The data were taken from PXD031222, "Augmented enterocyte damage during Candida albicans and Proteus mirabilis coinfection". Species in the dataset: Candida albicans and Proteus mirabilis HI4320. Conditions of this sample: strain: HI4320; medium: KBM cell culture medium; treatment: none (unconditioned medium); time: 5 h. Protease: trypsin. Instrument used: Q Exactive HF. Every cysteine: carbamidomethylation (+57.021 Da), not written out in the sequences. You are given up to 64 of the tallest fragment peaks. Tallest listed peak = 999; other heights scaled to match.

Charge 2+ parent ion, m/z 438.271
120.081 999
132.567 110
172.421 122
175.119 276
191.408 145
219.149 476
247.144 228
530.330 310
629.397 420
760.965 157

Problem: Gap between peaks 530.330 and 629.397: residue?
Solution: Spacing 99.067 -> valine (V), residue mass 99.068.

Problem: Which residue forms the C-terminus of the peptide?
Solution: That is arginine (R).

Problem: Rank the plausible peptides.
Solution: VFVLIER, 98%

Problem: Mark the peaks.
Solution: 175.119 y1, 530.330 y4, 629.397 y5, 247.144 b2, 219.149 a2, 120.081 immonium F

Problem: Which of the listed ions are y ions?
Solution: y1, y4 and y5.